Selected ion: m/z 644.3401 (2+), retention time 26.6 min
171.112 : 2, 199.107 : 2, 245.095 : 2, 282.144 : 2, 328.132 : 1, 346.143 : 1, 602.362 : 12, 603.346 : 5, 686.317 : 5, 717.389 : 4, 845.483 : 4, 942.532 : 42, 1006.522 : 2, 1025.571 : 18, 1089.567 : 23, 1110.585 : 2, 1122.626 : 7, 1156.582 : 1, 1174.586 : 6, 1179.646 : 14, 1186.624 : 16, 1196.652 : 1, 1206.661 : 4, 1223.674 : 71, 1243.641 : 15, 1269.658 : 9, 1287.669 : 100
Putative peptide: TPM[Oxidation]PKDVRQSL 99%
Elemental formula: C54H94N16O18S
Monoisotopic mass: 1286.6653 Da
Precursor error: +0.3 ppm
Backbone bonds with an ion: 7 of 10
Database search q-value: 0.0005
Source protein: Protein diaphanous homolog 3 (DIAPH3, Q9NSV4)
Organism: Homo sapiens
Residues whose order the peaks leave open: V7-S10
Identified fragments: 602.362 (y5), 717.389 (y6), 845.483 (y7), 942.532 (y8), 1089.567 (y9), 1186.624 (y10), 199.107 (b2), 346.143 (b3), 686.317 (b6), 1156.582 (b10), 1025.571 (y9-CH4SO), 1122.626 (y10-CH4SO), 282.144 (b3-CH4SO), 328.132 (b3-H2O), 171.112 (a2), 1287.669 (p)

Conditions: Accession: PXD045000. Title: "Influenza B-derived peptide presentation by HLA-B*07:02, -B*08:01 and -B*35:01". The sample material stems from Homo sapiens. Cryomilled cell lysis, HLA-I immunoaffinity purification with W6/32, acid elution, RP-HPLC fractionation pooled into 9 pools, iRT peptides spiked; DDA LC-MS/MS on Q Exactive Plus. Recorded for this sample: strain: C1R.B*07:02; material: B-lymphoblastoid cells; genotype: transfected with HLA-B*07:02; treatment: uninfected; extract: HLA class I peptides immunopurified with W6/32 antibody; fraction: pool 3. No protease was used to prepare these peptides.